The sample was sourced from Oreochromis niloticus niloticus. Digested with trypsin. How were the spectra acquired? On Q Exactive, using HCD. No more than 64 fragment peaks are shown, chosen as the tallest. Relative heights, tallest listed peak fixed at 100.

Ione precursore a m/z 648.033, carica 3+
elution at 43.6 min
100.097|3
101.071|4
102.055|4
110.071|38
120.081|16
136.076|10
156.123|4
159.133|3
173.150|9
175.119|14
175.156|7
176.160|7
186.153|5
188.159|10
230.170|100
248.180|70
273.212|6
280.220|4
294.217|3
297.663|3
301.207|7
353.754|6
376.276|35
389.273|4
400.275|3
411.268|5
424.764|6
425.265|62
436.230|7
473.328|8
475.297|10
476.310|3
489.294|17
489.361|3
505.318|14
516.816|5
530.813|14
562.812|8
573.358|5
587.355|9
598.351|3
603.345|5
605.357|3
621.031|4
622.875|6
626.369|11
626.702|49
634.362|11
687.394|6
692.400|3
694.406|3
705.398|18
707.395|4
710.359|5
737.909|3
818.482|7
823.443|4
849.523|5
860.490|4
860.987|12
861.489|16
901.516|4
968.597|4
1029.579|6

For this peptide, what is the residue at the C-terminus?
That is lysine (K).

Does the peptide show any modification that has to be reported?
Yes, the peptide bears a TMT 6/10/11-plex tag on the N-terminus, a TMT 6/10/11-plex tag on K1, oxidation on M5 and a TMT 6/10/11-plex tag on K10.

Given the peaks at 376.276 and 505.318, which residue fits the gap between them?
It works out to 129.042, which fits glutamate (E) (residue mass 129.043).

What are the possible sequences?
1. [TMT6plex]-K[TMT6plex]FDQM[Oxidation]LAEEK[TMT6plex], 99%

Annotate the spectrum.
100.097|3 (?)
101.071|4 (imm Q)
102.055|4 (imm E)
110.071|38 (?)
120.081|16 (imm F)
136.076|10 (?)
156.123|4 (?)
159.133|3 (?)
173.150|9 (?)
175.119|14 (?)
175.156|7 (?)
176.160|7 (?)
186.153|5 (?)
188.159|10 (?)
230.170|100 (tag ion)
248.180|70 (?)
273.212|6 (?)
280.220|4 (?)
294.217|3 (b1(2+))
297.663|3 (?)
301.207|7 (?)
353.754|6 (?)
376.276|35 (y1)
389.273|4 (?)
400.275|3 (?)
411.268|5 (?)
424.764|6 (?)
425.265|62 (b3(2+))
436.230|7 (?)
473.328|8 (?)
475.297|10 (?)
476.310|3 (?)
489.294|17 (b4(2+))
489.361|3 (?)
505.318|14 (y2)
516.816|5 (?)
530.813|14 (?)
562.812|8 (b5(2+))
573.358|5 (?)
587.355|9 (?)
598.351|3 (?)
603.345|5 (?)
605.357|3 (?)
621.031|4 (?)
622.875|6 (?)
626.369|11 (?)
626.702|49 (prec-64(3+))
634.362|11 (y3)
687.394|6 (y4-18)
692.400|3 (?)
694.406|3 (?)
705.398|18 (y4)
707.395|4 (?)
710.359|5 (?)
737.909|3 (?)
818.482|7 (y5)
823.443|4 (?)
849.523|5 (b3)
860.490|4 (?)
860.987|12 (?)
861.489|16 (?)
901.516|4 (y6-64)
968.597|4 (?)
1029.579|6 (y7-64)

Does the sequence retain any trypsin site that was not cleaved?
The sequence shows 1: after K1.

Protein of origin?
Myosin heavy chain 10 (MYH10, A0A669CEK4), residues 1485 to 1494 (shared; other genes: 3).

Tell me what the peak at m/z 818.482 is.
At m/z 818.482: y5, corresponding to the last 5 residues (LAEEK), charge 1+.

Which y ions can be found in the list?
y1, y2, y3, y4 and y5.